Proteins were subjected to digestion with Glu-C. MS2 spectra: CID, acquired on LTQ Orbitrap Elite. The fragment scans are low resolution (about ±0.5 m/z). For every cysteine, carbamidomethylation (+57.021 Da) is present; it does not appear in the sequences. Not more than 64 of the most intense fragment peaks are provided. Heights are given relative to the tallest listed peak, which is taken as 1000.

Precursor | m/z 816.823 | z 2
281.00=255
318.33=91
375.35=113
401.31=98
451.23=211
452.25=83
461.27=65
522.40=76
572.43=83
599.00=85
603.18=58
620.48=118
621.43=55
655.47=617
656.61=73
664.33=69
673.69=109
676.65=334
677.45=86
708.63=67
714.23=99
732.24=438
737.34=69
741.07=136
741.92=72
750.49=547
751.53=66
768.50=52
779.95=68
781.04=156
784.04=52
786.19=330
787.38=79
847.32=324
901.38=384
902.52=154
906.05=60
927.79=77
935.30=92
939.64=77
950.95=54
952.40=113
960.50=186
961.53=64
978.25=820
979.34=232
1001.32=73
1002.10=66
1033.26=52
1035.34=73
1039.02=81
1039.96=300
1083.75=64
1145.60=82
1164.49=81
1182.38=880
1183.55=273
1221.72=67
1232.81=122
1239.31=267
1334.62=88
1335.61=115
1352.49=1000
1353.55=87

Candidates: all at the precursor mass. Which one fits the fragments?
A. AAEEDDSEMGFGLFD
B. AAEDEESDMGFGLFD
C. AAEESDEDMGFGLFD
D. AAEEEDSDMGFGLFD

Select C (AAEESDEDMGFGLFD). Counting the matched b and y ions gives 13 for A, 12 for B, 16 for C and 14 for D.

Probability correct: 99%
Ions assigned:
m/z 281.00: y2
m/z 451.23: y4
m/z 655.47: y6
m/z 786.19: y7
m/z 901.38: y8
m/z 1145.60: y10
m/z 401.31: b4
m/z 603.18: b6
m/z 732.24: b7
m/z 847.32: b8
m/z 978.25: b9
m/z 1035.34: b10
m/z 1182.38: b11
m/z 1239.31: b12
m/z 1352.49: b13
m/z 768.50: y7-H2O
m/z 714.23: b7-H2O
m/z 1164.49: b11-H2O
m/z 1334.62: b13-H2O
m/z 452.25: y4 M+1
m/z 656.61: y6 M+1
m/z 787.38: y7 M+1
m/z 902.52: y8 M+1
m/z 979.34: b9 M+1
m/z 1183.55: b11 M+1
m/z 1353.55: b13 M+1